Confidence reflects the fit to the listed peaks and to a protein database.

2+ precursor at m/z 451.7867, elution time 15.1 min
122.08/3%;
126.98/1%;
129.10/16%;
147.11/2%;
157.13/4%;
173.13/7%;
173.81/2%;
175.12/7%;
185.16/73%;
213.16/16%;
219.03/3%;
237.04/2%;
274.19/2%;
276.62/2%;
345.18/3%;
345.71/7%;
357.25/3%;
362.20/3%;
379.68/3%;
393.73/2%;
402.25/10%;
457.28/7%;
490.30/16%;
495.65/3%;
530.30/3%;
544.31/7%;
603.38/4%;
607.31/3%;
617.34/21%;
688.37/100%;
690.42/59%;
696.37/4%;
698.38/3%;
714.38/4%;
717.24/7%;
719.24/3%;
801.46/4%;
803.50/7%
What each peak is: [(147.11, "y1 +K"), (362.20, "y3 +QS"), (490.30, "y4 +K"), (603.38, "y5 +I"), (690.42, "y6 +S"), (345.71, "y6++"), (803.50, "y7 +I"), (402.25, "y7++"), (213.16, "b2 +VI"), (129.10, "y1-H2O"), (345.18, "y3-NH3"), (185.16, "a2"), (457.28, "internal-SIKQ")]
Putative IDs:
1) VISIKQSK | 0.99
Modified residues: none | Formula: C40H75N11O12 | Theoretical neutral mass: 901.5597 Da | Precursor error: -0.9 ppm | Bond coverage: 6 of 7 | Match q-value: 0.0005 | Source protein: DNA topoisomerase (SS50377_10197, V6M7K9) | Position in protein: 272-279 | Protein's organism: Spironucleus salmonicida

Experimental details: Organism(s): Spironucleus salmonicida. The sample: extract: native anti-HA co-immunoprecipitation eluate. Proteins were cut into peptides with trypsin. These spectra were measured on Orbitrap Fusion Lumos.